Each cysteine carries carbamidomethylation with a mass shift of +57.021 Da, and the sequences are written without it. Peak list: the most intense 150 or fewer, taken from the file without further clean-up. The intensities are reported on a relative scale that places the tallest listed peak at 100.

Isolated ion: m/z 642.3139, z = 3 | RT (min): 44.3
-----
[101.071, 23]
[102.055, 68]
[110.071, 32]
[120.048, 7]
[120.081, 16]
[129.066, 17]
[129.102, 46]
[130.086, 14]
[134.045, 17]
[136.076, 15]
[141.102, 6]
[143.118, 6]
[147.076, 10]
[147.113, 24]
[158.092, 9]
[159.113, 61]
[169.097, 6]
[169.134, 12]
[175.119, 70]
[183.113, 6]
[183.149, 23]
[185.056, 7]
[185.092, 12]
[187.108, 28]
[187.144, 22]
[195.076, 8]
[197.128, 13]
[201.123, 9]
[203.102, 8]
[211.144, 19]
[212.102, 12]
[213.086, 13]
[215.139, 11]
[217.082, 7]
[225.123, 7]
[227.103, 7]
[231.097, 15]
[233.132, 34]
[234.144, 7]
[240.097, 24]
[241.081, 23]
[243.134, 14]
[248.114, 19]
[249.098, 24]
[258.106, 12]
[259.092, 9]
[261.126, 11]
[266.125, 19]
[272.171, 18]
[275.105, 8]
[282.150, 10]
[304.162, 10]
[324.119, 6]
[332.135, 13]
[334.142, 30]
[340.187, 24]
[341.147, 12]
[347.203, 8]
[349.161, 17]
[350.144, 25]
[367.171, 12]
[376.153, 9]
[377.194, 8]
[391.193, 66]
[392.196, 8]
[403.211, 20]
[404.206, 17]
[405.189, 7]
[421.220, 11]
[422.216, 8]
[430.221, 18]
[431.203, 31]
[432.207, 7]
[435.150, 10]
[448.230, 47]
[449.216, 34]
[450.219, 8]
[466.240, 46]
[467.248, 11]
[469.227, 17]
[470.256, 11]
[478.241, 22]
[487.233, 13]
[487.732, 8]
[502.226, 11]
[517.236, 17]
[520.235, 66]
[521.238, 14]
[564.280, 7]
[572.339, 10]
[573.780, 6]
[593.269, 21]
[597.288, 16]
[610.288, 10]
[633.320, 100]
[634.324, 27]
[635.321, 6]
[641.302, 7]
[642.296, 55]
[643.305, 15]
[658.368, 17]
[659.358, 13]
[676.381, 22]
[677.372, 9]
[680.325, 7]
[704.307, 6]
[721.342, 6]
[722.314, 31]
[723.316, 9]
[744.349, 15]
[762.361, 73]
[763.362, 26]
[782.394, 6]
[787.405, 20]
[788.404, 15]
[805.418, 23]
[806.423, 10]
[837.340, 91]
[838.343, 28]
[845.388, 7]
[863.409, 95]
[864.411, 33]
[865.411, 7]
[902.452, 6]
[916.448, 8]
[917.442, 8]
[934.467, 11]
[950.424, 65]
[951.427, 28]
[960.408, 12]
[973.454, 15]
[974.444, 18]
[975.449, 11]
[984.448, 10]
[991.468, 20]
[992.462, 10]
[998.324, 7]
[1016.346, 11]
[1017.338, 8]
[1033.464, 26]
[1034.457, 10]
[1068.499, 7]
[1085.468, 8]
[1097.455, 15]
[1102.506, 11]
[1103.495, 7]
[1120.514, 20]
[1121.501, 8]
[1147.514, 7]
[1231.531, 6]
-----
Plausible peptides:
* QHTVPLEEQTELESER | 99%
Molecular formula: C80H129N23O32
Calculated monoisotopic mass: 1923.9174 Da
Error: +1.3 ppm
Matched intensity: 56%
Backbone bonds with an ion: 14 of 15
Source protein: Oxysterol-binding protein-related protein 5 (OSBPL5, Q9H0X9)
Protein positions: 634-649
Observed mass: 1923.920 Da
Stretches of unproven order: Q1-H2
Interpreted peaks:
ion	m/z
y5	633.320
y7	863.409
y6	762.361
y1	175.119
imm(E)	102.055
y3	391.193
y4	520.235
b4-H2O	448.230
b4	466.240
b4-NH3	449.216
y7 isotope	864.411
imm(H)	110.071
y5 isotope	634.324
y6 isotope	763.362
b3-NH3	350.144
int EQ-H2O	240.097
b2-NH3	249.098
int PLE	340.187
b7	805.418
a1	101.071
int EE-H2O	241.081
int PL-CO	183.149
b6	676.381
y8	991.468
b7++	403.211
b7-H2O	787.405
y9	1120.514
b2	266.125
int PL	211.144
b2-H2O	248.114
y8-NH3	974.444
b6-H2O	658.368
b3-H2O	349.161
int PLEE	469.227
int PLEEQ	597.288
int TE	231.097
y6-H2O	744.349
y8-H2O	973.454
b7-H2O isotope	788.404
y4 isotope	521.238
int LE	243.134
int TE-H2O	213.086
y8-H2O++	487.233
int VP	197.128
int VP-CO	169.134
b3	367.171
int EQ	258.106
b4 isotope	467.248
int LE-CO	215.139
y8-NH3 isotope	975.449
b8	934.467
y9-H2O	1102.506
y4-H2O	502.226
b7 isotope	806.423
b5++	282.150
y2	304.162
y1-NH3	158.092
int TV	201.123
int EE	259.092
b4-NH3 isotope	450.219
y3 isotope	392.196
int TE-CO	203.102
y8-H2O++ isotope	487.732
b8-NH3	917.442
b8-H2O	916.448
int ES	217.082
int LE-H2O	225.123
y7 2nd isotope	865.411
b10-NH3++	573.780
y10-H2O	1231.531
int TV-H2O	183.113
y12-H2O++	721.342
Apparently also in the isolation window: SVM[Oxidation]IDEDMTAR (2+), giving b2 187.108, b3 334.142, y3 347.203, y4 478.241, y5 593.269, y6 722.314, y7 837.340, y8 950.424, y9 1097.455

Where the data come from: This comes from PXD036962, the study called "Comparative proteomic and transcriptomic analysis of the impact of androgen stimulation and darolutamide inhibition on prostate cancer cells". Source species: Homo sapiens. Proteins were proteolysed with trypsin. Which instrument and fragmentation? Q Exactive Plus and HCD.